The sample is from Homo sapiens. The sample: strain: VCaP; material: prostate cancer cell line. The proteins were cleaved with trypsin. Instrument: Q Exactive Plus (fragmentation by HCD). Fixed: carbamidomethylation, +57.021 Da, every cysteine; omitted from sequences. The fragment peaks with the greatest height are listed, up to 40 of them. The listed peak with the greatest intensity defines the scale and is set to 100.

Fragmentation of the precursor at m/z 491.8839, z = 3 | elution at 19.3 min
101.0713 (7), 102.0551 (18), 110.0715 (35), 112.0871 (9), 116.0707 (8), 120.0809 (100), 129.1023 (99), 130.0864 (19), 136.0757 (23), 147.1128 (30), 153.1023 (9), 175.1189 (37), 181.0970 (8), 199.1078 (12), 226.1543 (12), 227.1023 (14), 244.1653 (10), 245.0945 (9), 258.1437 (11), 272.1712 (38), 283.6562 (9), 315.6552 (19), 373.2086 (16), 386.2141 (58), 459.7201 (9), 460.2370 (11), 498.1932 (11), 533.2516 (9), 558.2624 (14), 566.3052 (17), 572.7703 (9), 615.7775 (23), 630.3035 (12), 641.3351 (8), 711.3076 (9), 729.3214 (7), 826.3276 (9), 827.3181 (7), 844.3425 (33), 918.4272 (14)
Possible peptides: {"EDRDVNDPM[Oxidation]PNR": "highly likely"}
Mods: oxidation on M9; Formula: C57H92N20O24S; Monoisotopic mass: 1472.6314 Da; Mass error: -1.0 ppm; Bond coverage: 5 of 11; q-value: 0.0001; From protein: N-acetylgalactosaminyltransferase 7 (GALNT7, Q86SF2); Location: 43-54; Taxon: Homo sapiens; Residues the ladder does not order: E1-N6, P10-N11
Explained peaks: 102.0551 (a1); 112.0871 (imm(R-NH3)); 175.1189 (y1); 283.6562 (y5-CH4SO²⁺); 315.6552 (y5²⁺); 386.2141 (y3); 498.1932 (b4-H2O); 533.2516 (y4); 566.3052 (y5-CH4SO); 630.3035 (y5); 711.3076 (b6-H2O); 729.3214 (b6); 826.3276 (b7-H2O); 827.3181 (b7-NH3); 844.3425 (b7)